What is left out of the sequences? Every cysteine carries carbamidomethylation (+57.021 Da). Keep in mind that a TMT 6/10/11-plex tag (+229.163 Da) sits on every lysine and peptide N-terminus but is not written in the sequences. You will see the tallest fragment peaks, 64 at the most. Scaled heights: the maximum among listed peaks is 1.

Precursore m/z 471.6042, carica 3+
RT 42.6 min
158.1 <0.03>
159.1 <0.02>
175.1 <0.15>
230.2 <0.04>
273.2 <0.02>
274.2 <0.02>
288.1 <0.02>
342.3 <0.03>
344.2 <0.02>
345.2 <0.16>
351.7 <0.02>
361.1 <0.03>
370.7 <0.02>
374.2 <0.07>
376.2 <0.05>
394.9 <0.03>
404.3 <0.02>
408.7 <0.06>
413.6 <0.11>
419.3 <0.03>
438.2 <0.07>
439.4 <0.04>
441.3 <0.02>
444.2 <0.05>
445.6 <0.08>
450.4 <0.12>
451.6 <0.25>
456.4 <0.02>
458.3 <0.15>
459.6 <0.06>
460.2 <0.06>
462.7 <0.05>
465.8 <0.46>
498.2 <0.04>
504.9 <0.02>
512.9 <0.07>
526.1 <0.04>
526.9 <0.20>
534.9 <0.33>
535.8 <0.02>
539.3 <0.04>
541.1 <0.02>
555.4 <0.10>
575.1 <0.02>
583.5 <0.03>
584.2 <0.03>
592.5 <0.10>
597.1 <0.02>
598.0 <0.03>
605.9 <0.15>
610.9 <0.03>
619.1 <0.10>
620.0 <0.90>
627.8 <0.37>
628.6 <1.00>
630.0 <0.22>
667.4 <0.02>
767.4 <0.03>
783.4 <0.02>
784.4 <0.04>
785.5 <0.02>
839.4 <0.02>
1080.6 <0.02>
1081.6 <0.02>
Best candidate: DNKVHGER (secure, 99%)
Modified residues: only the fixed ones; Formula: C54[13C]8H103N17[15N]2O18; Calculated monoisotopic mass: 1411.7938 Da; Precursor error: -2.1 ppm; Matched intensity: 42%; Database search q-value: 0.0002; Neutral mass: 1411.791 Da; Order taken from the database: N2-K3
Fragment ions:
ion	m/z
b7++	620.0
prec-H2O+++	465.8
y7++	534.9
b5++	526.9
b1	345.2
b4++	458.3
y1	175.1
b7+++	413.6
b6++	555.4
b3++	408.7
y4	498.2
y3	361.1
y1-NH3	158.1

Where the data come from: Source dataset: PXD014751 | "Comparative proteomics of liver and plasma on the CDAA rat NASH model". The specimen is from Rattus norvegicus. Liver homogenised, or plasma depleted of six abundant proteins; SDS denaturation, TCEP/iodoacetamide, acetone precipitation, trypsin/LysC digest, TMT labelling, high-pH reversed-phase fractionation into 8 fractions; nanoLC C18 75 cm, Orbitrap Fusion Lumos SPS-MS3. Sample conditions: strain: Han Wistar (RjHan:WI); time: 12 weeks on diet; diet: CDAA and CSAA animals mixed in one TMT plex. Proteolytic enzyme: trypsin. Instrument: Orbitrap Fusion Lumos (fragmentation by CID). Fragment m/z values are accurate only to about 0.5.